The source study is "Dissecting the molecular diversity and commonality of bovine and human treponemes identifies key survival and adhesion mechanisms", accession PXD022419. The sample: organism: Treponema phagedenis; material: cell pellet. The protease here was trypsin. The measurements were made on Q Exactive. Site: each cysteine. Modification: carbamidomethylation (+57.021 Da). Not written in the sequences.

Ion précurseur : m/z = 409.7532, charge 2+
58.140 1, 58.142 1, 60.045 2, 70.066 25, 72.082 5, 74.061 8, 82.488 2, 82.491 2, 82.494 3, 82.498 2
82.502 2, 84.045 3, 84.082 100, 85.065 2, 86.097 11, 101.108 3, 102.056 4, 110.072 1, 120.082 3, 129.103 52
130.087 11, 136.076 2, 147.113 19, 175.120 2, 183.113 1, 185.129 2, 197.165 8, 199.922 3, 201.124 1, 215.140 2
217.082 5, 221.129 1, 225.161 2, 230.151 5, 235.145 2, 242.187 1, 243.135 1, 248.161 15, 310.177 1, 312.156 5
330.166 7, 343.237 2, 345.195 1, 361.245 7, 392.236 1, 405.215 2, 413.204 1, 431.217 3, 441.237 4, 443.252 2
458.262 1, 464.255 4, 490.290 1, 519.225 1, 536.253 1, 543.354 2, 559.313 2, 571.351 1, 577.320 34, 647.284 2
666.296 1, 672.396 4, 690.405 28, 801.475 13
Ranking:
  KLSELTK [99%]
Mass error: +1.1 ppm
Source protein: Nuclease SbcCD subunit C (sbcC, A0AAE6M7S3)
Measured neutral mass: 817.492 Da
Order taken from the database: none
Marked peaks:
84.082	immonium K-NH3
129.103	y_1-H2O
577.320	y_5
690.405	y_6
147.113	y_1
248.161	y_2
86.097	immonium L/I
130.087	y_1-NH3
74.061	immonium T
361.245	y_3
330.166	int. LSE
312.156	int. LSE-H2O
230.151	y_2-H2O
102.056	immonium E
441.237	b_4-NH3
672.396	b_6
101.108	a_1
431.217	int. SELT
84.045	immonium E-H2O
225.161	b_2-NH3
60.045	immonium S
543.354	a_5
343.237	y_3-H2O
443.252	int. LSEL
559.313	y_5-H2O
571.351	b_5
458.262	b_4
242.187	b_2
490.290	y_4